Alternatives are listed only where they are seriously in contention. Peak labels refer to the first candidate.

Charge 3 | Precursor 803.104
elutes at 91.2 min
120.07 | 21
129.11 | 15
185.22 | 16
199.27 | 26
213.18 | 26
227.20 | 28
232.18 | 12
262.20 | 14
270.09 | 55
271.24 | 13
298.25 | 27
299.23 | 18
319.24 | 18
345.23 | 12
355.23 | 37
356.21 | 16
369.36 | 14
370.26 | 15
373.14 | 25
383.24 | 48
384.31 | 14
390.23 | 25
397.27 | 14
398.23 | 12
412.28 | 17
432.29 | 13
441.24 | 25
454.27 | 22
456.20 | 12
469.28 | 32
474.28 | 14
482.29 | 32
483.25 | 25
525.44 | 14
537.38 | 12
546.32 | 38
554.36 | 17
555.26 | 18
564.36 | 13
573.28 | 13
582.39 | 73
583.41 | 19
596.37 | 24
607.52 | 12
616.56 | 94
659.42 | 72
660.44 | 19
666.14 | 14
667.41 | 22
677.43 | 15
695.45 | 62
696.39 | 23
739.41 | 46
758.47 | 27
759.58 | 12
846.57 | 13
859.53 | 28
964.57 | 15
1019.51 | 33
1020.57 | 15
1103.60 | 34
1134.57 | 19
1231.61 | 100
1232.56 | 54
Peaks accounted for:
  199.27 a(2) or b(4)++
  227.20 b(2)
  232.18 y(2)
  270.09 a(3)
  298.25 b(3)
  319.24 y(3)
  397.27 b(4)
  432.29 y(4)
  454.27 b(5)
  525.44 b(6)
  546.32 y(5)
  554.36 a(7)
  564.36 b(7)-H2O
  582.39 b(7)
  583.41 b(7) iso1
  616.56 y(11)++
  659.42 y(6)
  660.44 y(6) iso1
  666.14 y(12)++
  677.43 b(8)-H2O
  695.45 b(8)
  696.39 b(8) iso1
  758.47 y(7)
  759.58 y(7) iso1
  859.53 y(8)
  964.57 b(11)
  1019.51 y(9)
  1020.57 y(9) iso1
  1134.57 y(10)
  1231.61 y(11)
  1232.56 y(11) iso1
Top hit: IIAVGAGIPGDIVPDC[Carbamidomethyl]TVINLSGR
Confidence: 0.99
Other contenders: none
PTMs: carbamidomethylation on C16 | Elemental formula: C105H179N29O33S | Calculated monoisotopic mass: 2406.2941 Da | Intensity explained: 59% | Measured neutral mass: 2406.290 Da

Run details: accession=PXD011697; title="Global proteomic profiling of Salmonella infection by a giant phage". The sample: organism: Salmonella enterica serovar Typhimurium; material: cells; medium: M9CA medium with glucose. Digestion of the proteins employed trypsin. MS used: Orbitrap Fusion Lumos. Fragment masses are of low resolution, good to about 0.5 m/z.